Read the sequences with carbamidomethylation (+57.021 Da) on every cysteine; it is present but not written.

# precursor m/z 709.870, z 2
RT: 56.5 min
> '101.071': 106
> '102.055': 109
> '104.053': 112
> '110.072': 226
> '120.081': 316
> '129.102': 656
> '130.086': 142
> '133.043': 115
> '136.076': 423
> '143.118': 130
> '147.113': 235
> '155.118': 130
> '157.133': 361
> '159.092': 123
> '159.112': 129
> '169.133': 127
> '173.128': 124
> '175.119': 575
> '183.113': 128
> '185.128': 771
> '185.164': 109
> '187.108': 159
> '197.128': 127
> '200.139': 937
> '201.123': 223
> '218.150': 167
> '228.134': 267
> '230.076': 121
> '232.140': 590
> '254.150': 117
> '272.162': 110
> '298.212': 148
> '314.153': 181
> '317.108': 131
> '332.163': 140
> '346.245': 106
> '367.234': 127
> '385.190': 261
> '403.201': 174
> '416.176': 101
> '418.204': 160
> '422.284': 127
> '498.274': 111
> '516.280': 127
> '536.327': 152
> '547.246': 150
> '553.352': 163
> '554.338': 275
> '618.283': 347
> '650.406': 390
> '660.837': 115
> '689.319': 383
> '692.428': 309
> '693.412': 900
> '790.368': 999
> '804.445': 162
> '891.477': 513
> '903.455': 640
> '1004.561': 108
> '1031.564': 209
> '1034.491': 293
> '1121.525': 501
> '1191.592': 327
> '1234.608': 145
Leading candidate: IALSMITAAEADGR
Confidence: 0.99
Modified residues: none
Molecular formula: C59H103N17O21S
Monoisotopic mass: 1417.7235 Da
Cleavages seen: 11 of 13
Protein: Cysteine synthase (Moth_1706, Q2RHT1)
Residues: 46-59
Neutral mass: 1417.725 Da
Explained peaks: 175.12: y_1; 232.14: y_2; 418.20: y_4; 547.25: y_5; 618.28: y_6; 689.32: y_7; 790.37: y_8; 903.46: y_9; 1034.49: y_10; 1121.53: y_11; 1234.61: y_12; 185.13: b_2; 298.21: b_3; 516.28: b_5; 367.23: b_4-H2O; 498.27: b_5-H2O; 157.13: a_2; 254.15: ALS-H2O internal; 272.16: ALS internal; 314.15: LSM-H2O internal; 332.16: LSM internal; 403.20: ALSM internal; 102.06: immonium E; 104.05: immonium M

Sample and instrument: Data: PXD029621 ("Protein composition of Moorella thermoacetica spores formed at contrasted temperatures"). The sample analysed here came from Moorella thermoacetica ATCC 39073. Conditions of this sample: strain: ATCC 39073; material: spores; treatment: sporulation at 55 °C; medium: meat liver agar; extract: total spore protein extract. Protease: trypsin. Setup: Exactive Plus, HCD.